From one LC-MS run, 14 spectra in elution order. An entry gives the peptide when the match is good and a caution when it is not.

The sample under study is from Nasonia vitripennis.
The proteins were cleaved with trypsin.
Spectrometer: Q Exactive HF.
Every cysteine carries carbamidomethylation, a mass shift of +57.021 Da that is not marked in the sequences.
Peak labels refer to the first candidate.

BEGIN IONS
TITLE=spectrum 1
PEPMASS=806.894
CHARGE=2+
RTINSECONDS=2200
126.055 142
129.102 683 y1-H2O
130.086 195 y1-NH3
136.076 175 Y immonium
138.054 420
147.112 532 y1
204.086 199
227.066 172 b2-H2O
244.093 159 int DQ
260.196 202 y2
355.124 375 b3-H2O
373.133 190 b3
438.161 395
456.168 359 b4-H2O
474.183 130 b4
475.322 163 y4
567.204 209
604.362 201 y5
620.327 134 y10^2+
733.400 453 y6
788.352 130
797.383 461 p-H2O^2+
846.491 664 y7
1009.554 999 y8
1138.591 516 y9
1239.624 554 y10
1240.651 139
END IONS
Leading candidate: EDQTEYLEESKIK picked at isotope +1
Estimated probability: 99%
Other possibilities: none in contention
Explained intensity: 82%
From protein: Heat shock protein 83 (A0A7M7J988)
Species: Nasonia vitripennis

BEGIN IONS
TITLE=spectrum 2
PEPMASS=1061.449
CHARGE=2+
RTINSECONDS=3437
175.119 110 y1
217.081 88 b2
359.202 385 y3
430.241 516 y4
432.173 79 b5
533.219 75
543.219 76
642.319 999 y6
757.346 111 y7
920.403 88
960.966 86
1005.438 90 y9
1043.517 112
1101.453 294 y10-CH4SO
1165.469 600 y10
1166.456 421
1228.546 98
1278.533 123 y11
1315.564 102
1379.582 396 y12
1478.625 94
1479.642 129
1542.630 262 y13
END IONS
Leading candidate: SEASGFYTICM(ox)TDPDAPSR picked at isotope +1
Estimated probability: 99%
Other possibilities: none in contention
Explained intensity: 76%
From protein: Uncharacterized protein (100124111, A0A7M7IUD7)
Species: Nasonia vitripennis

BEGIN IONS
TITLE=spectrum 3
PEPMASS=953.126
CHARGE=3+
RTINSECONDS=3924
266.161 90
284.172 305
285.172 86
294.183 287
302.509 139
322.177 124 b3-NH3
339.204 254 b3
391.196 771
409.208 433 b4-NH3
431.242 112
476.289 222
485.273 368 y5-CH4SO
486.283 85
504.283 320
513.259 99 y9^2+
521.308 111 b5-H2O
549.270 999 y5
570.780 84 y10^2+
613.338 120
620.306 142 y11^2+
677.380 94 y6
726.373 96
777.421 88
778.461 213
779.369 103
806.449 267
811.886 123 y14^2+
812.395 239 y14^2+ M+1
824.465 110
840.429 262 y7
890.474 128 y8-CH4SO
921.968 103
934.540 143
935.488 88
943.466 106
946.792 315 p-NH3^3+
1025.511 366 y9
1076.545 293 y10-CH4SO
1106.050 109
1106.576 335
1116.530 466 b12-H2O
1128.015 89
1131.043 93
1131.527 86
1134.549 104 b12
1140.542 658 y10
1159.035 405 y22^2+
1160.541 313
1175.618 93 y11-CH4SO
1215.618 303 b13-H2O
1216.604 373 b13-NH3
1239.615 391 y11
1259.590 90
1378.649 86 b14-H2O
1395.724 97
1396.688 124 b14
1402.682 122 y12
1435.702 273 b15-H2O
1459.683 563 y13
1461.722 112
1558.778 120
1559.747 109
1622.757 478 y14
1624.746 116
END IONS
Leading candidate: QPISIGGSGSSYVYGYVDANYKPGM(ox)TK picked at isotope +2
Estimated probability: 75%
Other possibilities: QPISIGGSGSSYVYGYVDANYKP(ox)GMTK picked at isotope +2 (prob. 15%)
Same sequence; the site is what is uncertain.
From protein: proteasome endopeptidase complex (100120560, A0A7M7LLJ9)
Species: Nasonia vitripennis

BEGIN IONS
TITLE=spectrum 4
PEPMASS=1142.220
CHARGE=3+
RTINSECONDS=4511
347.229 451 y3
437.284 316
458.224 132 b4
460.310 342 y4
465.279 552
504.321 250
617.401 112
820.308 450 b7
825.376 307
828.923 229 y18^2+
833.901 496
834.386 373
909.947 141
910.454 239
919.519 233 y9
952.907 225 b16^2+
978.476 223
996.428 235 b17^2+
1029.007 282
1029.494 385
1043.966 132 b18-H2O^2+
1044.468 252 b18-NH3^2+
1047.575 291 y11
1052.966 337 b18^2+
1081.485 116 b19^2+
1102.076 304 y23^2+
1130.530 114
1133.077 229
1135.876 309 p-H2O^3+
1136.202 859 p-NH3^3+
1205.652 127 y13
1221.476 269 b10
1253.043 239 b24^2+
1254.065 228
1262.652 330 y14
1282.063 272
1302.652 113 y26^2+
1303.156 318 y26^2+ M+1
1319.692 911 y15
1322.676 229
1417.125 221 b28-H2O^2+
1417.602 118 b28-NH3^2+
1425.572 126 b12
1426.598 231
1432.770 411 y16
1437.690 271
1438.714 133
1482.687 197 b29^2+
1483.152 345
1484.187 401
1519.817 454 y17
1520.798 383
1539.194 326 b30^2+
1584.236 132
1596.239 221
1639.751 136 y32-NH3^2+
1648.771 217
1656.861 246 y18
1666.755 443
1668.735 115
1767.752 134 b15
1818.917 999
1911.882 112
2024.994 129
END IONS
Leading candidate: KEAESCDCLQGFQLTHSLGGGTGAGMGTLLISK picked at isotope +1
Estimated probability: 90%
Other possibilities: none in contention
Explained intensity: 52%
From protein: Tubulin beta chain (100114292, A0A7M7G7H9)
Species: Nasonia vitripennis

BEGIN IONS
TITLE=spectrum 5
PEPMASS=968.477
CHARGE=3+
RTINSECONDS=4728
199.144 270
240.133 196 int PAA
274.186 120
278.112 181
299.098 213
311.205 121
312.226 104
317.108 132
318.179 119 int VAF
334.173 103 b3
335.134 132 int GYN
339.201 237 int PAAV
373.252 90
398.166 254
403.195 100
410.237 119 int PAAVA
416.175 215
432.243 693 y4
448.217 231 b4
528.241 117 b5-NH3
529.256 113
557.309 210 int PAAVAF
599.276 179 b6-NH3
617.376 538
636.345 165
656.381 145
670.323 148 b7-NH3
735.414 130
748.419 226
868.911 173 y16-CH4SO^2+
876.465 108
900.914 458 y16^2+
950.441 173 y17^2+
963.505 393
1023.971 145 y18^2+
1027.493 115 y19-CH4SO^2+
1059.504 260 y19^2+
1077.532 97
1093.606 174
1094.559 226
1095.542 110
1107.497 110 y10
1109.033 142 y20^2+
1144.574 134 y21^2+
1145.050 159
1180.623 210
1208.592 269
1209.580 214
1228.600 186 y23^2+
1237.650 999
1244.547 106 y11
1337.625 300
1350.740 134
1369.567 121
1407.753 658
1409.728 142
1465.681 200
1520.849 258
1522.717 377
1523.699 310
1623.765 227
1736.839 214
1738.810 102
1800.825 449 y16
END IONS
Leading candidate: IGYNPAAVAFVPISGW(ox)HGDNM(ox)LEPSTK
Estimated probability: 35%
Other possibilities: none in contention

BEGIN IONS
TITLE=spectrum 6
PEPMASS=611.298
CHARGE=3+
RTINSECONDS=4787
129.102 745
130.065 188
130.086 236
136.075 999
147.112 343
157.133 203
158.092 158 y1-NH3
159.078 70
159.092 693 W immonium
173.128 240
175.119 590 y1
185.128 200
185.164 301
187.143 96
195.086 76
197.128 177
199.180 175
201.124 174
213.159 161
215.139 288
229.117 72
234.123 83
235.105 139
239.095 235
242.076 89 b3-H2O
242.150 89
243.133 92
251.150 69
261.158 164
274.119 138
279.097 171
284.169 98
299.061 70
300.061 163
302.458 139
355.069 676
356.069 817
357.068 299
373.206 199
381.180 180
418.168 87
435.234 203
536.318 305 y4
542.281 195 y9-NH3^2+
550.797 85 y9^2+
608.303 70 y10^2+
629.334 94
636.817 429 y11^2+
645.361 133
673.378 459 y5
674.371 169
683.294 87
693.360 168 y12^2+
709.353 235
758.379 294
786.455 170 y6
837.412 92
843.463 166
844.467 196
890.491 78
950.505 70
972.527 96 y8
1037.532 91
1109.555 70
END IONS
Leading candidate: GSDWLGDQDAIHFLTR picked at isotope +1
Estimated probability: 99%
Other possibilities: none in contention
Explained intensity: 25%
From protein: Succinate dehydrogenase [ubiquinone] flavoprotein subunit, mitochondrial (A0A7M7GB52)
Species: Nasonia vitripennis

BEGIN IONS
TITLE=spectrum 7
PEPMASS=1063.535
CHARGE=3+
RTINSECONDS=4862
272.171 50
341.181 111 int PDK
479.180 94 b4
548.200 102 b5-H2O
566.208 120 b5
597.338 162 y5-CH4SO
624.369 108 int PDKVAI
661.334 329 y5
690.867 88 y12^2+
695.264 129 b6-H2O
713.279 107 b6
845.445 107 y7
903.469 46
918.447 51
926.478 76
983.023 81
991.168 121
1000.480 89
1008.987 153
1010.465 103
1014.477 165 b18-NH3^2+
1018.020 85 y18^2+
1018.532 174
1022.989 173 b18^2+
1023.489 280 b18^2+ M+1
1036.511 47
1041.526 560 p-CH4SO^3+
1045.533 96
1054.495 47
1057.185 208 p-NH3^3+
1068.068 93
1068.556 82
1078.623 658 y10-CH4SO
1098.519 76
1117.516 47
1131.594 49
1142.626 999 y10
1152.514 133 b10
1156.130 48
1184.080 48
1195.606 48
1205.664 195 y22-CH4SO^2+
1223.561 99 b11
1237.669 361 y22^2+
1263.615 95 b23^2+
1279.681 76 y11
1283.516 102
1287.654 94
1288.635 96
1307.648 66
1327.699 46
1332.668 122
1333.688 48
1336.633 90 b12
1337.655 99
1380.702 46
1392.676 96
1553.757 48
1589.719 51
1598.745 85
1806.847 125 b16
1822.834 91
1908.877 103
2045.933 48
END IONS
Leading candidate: TDFDSFPDKVAIQLNDTHPSLAIPELM(ox)R picked at isotope +2
Estimated probability: 85%
Other possibilities: none in contention
Explained intensity: 67%
From protein: Alpha-1,4 glucan phosphorylase (100117812, A0A7M7H8P1)
Species: Nasonia vitripennis

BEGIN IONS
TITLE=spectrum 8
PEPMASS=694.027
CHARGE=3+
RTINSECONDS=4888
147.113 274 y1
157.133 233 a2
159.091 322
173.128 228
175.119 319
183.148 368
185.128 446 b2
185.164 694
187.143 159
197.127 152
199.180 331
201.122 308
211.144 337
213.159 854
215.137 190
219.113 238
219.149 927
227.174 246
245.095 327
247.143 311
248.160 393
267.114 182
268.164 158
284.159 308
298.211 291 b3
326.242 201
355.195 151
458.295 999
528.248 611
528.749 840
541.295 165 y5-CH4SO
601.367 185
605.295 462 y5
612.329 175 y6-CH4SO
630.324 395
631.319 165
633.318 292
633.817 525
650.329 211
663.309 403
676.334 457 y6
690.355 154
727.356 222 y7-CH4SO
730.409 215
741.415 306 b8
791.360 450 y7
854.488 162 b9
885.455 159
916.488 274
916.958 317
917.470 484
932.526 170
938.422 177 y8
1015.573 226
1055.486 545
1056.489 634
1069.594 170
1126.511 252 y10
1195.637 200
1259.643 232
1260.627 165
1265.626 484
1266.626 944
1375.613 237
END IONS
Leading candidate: LALVTGGEIVSTFDAPDM(ox)VK picked at isotope +1
Estimated probability: 98%
Other possibilities: none in contention
Explained intensity: 19%
From protein: T-complex protein 1 subunit beta (A0A7M7LNN9)
Species: Nasonia vitripennis

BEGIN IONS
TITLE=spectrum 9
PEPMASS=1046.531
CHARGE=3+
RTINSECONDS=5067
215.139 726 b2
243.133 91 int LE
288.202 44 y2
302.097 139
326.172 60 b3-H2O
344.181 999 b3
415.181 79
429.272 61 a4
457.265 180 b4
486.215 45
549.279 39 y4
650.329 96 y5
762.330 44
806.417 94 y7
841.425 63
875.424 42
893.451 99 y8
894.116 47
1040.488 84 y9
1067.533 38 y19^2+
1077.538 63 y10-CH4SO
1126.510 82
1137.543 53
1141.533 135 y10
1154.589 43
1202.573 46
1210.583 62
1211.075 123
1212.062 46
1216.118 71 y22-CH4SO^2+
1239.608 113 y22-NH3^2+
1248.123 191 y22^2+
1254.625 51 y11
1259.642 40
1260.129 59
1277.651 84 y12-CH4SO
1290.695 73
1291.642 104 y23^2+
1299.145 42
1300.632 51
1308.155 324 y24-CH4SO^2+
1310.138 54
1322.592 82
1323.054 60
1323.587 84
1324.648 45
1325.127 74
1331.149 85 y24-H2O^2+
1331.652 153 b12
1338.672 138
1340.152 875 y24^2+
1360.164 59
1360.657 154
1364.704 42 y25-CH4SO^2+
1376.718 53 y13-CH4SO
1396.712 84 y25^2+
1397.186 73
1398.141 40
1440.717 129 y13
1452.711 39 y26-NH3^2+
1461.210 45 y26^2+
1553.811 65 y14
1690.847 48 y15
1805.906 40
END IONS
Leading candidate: TLELPSPTYTDLNHLVSLTM(ox)SGVTTCLR picked at isotope +2
Estimated probability: 99%
Other possibilities: none in contention
Explained intensity: 72%
From protein: Tubulin beta chain (100113958, A0A7M7LMH5)
Species: Nasonia vitripennis

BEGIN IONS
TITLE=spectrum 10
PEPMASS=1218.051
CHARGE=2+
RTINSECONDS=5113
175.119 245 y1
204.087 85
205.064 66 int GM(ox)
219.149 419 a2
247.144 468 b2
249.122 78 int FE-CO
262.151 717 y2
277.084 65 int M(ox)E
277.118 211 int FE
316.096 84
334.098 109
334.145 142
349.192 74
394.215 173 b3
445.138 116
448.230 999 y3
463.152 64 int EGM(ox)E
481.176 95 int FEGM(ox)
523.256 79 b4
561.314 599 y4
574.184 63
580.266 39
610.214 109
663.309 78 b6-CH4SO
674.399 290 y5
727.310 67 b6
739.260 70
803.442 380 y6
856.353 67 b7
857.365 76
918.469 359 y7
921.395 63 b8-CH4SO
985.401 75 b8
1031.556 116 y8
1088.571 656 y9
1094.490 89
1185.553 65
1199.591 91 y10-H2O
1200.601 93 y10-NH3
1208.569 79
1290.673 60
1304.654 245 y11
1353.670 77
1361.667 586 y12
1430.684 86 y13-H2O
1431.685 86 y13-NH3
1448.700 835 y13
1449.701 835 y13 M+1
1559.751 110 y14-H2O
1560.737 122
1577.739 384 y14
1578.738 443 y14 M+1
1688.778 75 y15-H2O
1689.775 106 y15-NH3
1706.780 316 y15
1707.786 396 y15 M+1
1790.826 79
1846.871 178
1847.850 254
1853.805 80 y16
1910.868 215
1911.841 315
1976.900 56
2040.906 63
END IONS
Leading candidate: FVFEGM(ox)EESGSEGLDELLWSR picked at isotope +2
Estimated probability: 99%
Other possibilities: none in contention
Explained intensity: 81%
From protein: Peptidase M20 dimerisation domain-containing protein (A0A7M7HCK2)
Species: Nasonia vitripennis

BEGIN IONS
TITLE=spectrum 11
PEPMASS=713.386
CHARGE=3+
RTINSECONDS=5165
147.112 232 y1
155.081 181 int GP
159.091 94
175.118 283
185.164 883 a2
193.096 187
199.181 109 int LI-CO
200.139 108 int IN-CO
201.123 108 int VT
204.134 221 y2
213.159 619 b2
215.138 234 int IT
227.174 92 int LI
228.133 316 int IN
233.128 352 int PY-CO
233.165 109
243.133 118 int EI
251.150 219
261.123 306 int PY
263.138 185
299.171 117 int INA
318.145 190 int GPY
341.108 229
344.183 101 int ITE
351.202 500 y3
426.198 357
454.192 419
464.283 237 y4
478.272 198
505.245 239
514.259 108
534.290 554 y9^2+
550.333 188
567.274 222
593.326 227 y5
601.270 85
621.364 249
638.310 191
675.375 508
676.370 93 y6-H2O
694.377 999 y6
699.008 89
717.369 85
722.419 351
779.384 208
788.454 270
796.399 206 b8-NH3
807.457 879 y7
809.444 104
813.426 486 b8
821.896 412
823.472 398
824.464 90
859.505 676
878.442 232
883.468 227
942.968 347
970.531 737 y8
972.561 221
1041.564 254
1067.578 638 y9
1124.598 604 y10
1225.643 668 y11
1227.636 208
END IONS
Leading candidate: VLINAMNGVTGPYITEIFGK picked at isotope +1
Estimated probability: 99%
Other possibilities: none in contention
Explained intensity: 57%
From protein: phosphoglucomutase (alpha-D-glucose-1,6-bisphosphate-dependent) (100124235, A0A7M7LMW8)
Species: Nasonia vitripennis

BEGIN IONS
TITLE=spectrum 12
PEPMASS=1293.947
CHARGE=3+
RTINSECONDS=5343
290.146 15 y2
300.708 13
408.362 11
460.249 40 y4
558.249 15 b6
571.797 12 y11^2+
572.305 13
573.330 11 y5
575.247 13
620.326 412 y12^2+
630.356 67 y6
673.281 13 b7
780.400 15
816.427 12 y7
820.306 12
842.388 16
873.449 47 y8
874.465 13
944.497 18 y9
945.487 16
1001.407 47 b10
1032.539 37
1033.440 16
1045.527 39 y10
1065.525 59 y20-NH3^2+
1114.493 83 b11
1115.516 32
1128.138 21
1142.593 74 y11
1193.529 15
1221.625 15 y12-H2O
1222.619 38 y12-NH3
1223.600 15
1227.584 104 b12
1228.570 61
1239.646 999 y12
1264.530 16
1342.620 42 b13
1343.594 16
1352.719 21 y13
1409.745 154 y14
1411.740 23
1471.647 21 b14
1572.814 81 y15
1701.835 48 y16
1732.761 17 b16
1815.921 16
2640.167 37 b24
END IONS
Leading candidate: DKAAGDDEAQLIDENFCTALEYGLPPTAGWGIGIDR picked at isotope +1
Estimated probability: 98%
Other possibilities: none in contention
Explained intensity: 87%
From protein: Lysine--tRNA ligase (100114247, A0A7M7IQY8)
Species: Nasonia vitripennis

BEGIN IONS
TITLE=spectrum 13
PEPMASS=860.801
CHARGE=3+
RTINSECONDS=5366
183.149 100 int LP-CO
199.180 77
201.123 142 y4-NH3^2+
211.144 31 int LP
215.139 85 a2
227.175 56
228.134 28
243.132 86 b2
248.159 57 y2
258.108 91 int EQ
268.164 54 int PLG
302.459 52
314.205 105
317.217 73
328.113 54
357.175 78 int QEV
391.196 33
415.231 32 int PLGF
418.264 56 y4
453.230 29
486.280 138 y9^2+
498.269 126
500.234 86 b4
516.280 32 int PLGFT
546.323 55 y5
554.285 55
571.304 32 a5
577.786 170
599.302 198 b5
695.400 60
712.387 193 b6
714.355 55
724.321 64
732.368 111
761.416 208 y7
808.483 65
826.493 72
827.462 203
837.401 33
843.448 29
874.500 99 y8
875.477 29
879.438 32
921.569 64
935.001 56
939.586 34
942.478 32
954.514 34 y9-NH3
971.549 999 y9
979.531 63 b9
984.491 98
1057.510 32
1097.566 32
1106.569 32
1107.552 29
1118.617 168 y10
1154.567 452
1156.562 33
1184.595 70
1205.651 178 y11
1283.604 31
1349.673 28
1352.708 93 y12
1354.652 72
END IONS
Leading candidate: LEQEVLPLGFTFSFPLSQQGLTK picked at isotope +1
Estimated probability: 99%
Other possibilities: none in contention
Explained intensity: 56%

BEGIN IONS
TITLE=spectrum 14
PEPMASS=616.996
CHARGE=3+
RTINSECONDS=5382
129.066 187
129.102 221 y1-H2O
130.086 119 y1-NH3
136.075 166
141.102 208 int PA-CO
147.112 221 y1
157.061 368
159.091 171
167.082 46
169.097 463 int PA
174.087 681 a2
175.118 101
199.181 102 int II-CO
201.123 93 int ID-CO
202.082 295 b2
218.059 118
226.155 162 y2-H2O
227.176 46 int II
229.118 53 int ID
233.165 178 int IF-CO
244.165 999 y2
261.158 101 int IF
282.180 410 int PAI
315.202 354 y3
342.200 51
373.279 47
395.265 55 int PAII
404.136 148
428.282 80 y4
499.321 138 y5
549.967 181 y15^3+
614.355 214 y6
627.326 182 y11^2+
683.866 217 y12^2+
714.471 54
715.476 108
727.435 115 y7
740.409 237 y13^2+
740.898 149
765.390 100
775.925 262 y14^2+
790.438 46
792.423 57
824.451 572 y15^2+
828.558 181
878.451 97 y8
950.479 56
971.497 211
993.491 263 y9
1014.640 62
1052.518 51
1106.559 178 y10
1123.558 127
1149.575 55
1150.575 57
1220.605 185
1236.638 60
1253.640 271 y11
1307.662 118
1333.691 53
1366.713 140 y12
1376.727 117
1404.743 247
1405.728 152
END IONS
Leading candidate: NSPAIIFIDELDAIAPK, carrying a sodium ion in place of a proton (+21.982 Da) at an undetermined site
Estimated probability: 90%
Other possibilities: none in contention
From protein: vesicle-fusing ATPase (A0A7M7G6V3)
Species: Nasonia vitripennis